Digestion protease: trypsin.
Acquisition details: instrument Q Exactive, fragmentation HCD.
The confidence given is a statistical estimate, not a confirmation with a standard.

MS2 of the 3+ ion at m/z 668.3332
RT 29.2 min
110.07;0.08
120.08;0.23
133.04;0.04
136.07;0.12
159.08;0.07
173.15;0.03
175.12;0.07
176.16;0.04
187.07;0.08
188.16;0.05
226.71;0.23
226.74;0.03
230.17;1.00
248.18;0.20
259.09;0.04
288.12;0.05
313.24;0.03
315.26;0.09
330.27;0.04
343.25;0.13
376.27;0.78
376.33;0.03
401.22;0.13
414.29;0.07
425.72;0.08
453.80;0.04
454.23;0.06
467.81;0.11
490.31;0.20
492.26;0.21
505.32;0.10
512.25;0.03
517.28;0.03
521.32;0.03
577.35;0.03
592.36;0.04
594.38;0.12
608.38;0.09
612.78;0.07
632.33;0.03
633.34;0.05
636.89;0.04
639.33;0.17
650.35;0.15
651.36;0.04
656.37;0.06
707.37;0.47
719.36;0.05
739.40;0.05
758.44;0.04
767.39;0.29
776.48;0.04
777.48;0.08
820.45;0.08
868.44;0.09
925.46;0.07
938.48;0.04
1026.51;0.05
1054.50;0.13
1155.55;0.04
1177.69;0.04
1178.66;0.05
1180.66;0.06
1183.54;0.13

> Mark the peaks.
y1: 376.27
y2: 490.31
y3: 650.35
y4: 707.37
y5: 820.45
b2: 492.26
b3: 639.33
b4: 767.39
b5: 868.44
b6: 925.46
b7: 1054.50
b8: 1183.54
y3-H2O: 632.33
a4: 739.40
a7: 1026.51
a8: 1155.55
internal TG: 159.08
internal GE: 187.07
internal EE: 259.09
internal TGE: 288.12
immonium F: 120.08
immonium C(cam): 133.04
cleaved tag: 230.17
y3 13C: 651.36

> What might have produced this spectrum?
[+229.1629]-FDFQTGEEIGC[+57.0215]NK[+229.1629]
Chance of being right: 99%

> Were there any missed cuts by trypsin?
There are none.

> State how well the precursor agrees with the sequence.
Theoretical m/z 668.3363; mass error -4.7 ppm.